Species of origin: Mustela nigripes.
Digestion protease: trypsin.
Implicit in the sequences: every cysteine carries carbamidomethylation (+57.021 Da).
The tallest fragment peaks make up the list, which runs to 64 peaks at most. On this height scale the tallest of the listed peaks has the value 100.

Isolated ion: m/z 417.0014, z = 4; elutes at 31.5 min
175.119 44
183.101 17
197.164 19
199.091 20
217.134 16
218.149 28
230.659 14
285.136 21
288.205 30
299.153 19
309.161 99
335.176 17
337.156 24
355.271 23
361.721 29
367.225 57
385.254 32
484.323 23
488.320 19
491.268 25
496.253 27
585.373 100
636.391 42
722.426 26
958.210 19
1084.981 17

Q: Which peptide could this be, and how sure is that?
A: KILQALEFHTVPLR
P(correct): 0.99

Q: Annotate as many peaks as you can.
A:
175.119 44 y1
183.101 17 unassigned
197.164 19 unassigned
199.091 20 unassigned
217.134 16 unassigned
218.149 28 unassigned
230.659 14 unassigned
285.136 21 int(FH)
288.205 30 y2
299.153 19 unassigned
309.161 99 unassigned
335.176 17 unassigned
337.156 24 unassigned
355.271 23 b3
361.721 29 y6^2
367.225 57 unassigned
385.254 32 y3
484.323 23 y4
488.320 19 unassigned
491.268 25 y8-NH3^2
496.253 27 unassigned
585.373 100 y5
636.391 42 unassigned
722.426 26 y6
958.210 19 unassigned
1084.981 17 unassigned

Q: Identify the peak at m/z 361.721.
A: What appears at m/z 361.721 is y6^2, namely the last 6 residues (HTVPLR), charge 2+.

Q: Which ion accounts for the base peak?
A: For m/z 585.373, the assignment is y5: the last 5 residues (TVPLR), charge 1+.